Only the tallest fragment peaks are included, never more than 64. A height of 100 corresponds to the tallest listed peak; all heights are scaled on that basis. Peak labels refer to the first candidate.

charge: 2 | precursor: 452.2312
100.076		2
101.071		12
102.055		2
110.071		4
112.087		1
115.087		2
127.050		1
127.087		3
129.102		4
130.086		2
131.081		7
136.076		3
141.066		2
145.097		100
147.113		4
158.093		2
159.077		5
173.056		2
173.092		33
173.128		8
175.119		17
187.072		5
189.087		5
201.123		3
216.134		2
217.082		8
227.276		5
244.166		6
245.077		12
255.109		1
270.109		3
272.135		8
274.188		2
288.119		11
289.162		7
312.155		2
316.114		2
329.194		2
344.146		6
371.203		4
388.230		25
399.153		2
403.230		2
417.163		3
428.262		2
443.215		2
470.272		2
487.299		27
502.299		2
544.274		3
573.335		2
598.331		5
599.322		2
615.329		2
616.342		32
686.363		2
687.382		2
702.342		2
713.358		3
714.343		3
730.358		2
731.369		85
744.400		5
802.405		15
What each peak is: 102.06 [imm(E)] | 112.09 [imm(R-NH3)] | 145.10 [a2] | 158.09 [y1-NH3] | 159.08 [int AD-CO] | 173.09 [b2] | 175.12 [y1] | 187.07 [int AD] | 217.08 [int DE-CO] | 245.08 [int DE] | 270.11 [b3-H2O] | 272.14 [y2-NH3] | 288.12 [b3] | 289.16 [y2] | 316.11 [int ADE] | 344.15 [int DEV] | 371.20 [y3-NH3] | 388.23 [y3] | 399.15 [b4-H2O] | 417.16 [b4] | 443.22 [int DEVV] | 470.27 [y4-NH3] | 487.30 [y4] | 598.33 [y5-H2O] | 616.34 [y5] | 713.36 [y6-H2O] | 714.34 [y6-NH3] | 731.37 [y6] | 802.41 [y7]
Possible peptides: {"TADEVVNR": "near certain"}
Modified residues: none | Molecular formula: C36H62N12O15 | Theoretical neutral mass: 902.4458 Da | Precursor error: +2.3 ppm | Explained intensity: 80% | Backbone bonds with an ion: 7 of 7 | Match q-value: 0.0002 | Precursor neutral mass: 902.448 Da | Specificity: one end was not made by the enzyme | Residues whose order the peaks leave open: none

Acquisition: The digestion used trypsin. The spectra were recorded with HCD fragmentation.